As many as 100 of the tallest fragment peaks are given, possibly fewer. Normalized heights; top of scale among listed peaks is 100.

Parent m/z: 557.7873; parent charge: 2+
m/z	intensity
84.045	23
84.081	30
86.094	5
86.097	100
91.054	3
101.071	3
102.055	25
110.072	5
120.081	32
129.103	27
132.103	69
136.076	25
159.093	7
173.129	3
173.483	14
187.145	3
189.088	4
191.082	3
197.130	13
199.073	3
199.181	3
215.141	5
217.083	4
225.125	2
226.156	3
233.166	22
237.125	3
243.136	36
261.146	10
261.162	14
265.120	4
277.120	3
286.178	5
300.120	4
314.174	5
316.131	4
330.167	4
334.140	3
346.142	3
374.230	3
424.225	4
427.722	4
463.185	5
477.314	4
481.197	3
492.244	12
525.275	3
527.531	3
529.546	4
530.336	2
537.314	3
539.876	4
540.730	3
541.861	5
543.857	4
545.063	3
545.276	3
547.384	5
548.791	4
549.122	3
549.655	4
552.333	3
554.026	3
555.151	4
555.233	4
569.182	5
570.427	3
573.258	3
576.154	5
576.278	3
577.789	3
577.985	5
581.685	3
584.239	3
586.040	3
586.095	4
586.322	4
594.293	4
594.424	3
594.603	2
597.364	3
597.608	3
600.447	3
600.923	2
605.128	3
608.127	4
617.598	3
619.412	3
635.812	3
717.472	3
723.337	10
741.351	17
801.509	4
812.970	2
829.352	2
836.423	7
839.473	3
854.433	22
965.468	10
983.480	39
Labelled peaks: imm L/I at 86.097 | y1 at 132.103 | b8 at 983.480 | y2-H2O at 243.136 | imm F at 120.081 | imm Y at 136.076 | imm E at 102.055 | imm E-H2O at 84.045 | a2 at 233.166 | b7 at 854.433 | b6 at 741.351 | b2 at 261.162 | b6-H2O at 723.337 | b8-H2O at 965.468 | y2 at 261.146 | b7-H2O at 836.423 | internal SE at 217.083 | internal YT at 265.120 | b5-H2O at 594.293 | b3 at 424.225 | internal TS at 189.088 | internal SEL at 330.167 | y3 at 374.230 | internal SE-H2O at 199.073 | b4 at 525.275 | internal YT-CO at 237.125 | internal YTSE at 481.197
Match: FIYTSELEL
Probability: 0.99
PTMs: none | Monoisotopic mass: 1113.5594 Da | Precursor error: +0.6 ppm | Intensity explained: 60% | Observed mass: 1113.560 Da

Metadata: Organism(s): Homo sapiens. The sample: run type: fraction series; strain: SK-N-MC expressing HLA-A*02:01; material: cells; health: Ewing sarcoma; treatment: interferon gamma; dose: 100 IU/mL; time: 24 h; extract: HLA class I peptides (bb7.2 immunoprecipitation); fraction: 9. There was no protease digestion in this experiment. Spectra from Orbitrap Fusion, fragmentation method HCD.